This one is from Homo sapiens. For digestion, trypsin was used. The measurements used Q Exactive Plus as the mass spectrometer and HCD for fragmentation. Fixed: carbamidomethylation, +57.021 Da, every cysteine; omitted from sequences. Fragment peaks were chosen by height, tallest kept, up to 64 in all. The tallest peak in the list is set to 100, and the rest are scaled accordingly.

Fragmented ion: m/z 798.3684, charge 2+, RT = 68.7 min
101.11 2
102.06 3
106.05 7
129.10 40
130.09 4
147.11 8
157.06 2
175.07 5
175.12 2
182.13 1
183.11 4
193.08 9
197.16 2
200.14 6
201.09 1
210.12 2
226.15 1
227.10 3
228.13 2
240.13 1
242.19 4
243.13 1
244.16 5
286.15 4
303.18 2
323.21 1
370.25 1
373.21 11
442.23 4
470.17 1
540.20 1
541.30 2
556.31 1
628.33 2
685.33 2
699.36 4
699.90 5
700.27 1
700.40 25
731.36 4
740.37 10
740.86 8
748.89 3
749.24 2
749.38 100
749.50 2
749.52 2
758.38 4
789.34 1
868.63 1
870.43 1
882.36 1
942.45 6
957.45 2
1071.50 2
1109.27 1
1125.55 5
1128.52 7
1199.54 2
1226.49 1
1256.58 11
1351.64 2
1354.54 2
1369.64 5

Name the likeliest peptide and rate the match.
KLGAGEGGEASVS(+79.97)PEK (prob. 99%)

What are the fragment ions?
101.11: a1, 102.06: imm E, 129.10: y1-H2O, 130.09: y1-NH3, 147.11: y1, 201.09: int(EA), 227.10: int(PE), 242.19: b2, 370.25: b4, 373.21: y3, 442.23: y4-H3PO4, 540.20: y4, 541.30: y5-H3PO4, 556.31: b6, 628.33: y6-H3PO4, 685.33: y15-H3PO4^2+, 699.36: y7-H3PO4, 749.38: parent-H3PO4^2+, 870.43: b10, 942.45: y10-H3PO4, 957.45: b11, 1071.50: y11-H3PO4, 1125.55: b13-H3PO4, 1128.52: y12-H3PO4, 1199.54: y13-H3PO4, 1226.49: y12, 1256.58: y14-H3PO4, 1351.64: b15-H3PO4, 1354.54: y14, 1369.64: y15-H3PO4

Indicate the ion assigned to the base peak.
m/z 749.38 = parent-H3PO4^2+; the whole peptide after loss of phosphoric acid.

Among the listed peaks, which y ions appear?
y1, y3, y4, y12 and y14.

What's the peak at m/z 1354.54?
The ion observed at m/z 1354.54 is y14. It represents the last 14 residues (GAGEGGEASVSPEK), charge 1+.

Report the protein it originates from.
Treacle protein (TCOF1, Q13428), residues 1366 to 1381.